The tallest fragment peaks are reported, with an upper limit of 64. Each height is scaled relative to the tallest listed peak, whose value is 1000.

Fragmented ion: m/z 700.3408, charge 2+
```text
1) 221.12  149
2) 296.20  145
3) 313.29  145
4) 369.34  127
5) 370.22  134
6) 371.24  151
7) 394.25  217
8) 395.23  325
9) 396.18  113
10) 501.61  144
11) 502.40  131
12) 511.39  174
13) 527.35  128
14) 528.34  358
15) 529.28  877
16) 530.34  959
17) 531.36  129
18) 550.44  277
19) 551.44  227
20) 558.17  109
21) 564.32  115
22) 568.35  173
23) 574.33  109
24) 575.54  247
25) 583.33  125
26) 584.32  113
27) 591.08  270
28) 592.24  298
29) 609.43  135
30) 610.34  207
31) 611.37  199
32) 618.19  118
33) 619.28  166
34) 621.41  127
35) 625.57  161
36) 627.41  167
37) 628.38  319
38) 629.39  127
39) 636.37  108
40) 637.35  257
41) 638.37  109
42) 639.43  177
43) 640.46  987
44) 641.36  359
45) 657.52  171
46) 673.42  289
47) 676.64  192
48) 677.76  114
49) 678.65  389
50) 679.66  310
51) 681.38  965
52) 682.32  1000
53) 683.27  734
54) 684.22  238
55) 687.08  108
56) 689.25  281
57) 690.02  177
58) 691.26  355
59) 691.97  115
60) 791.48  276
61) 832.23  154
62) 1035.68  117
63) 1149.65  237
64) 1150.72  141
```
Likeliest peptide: SYNDELQFLE(me)K
Match confidence: 35%
Alternatives: none in contention
Measured neutral mass: 1398.667 Da
Peak assignments: 550.44 y4, 678.65 y5, 791.48 y6, 1035.68 y8, 1149.65 y9, 575.54 y9++, 609.43 b5, 592.24 b5-NH3, 691.26 precursor-H2O++, 1150.72 y9 isotope

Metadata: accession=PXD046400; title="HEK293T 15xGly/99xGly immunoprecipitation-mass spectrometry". Derived from Homo sapiens. Experimental condition: strain: HEK293T; material: cells; extract: anti-HA immunoprecipitate. For digestion, trypsin was used. Peptides were fragmented with CID and the spectra were recorded on LTQ Orbitrap Elite. Fragment m/z values are accurate only to about 0.5.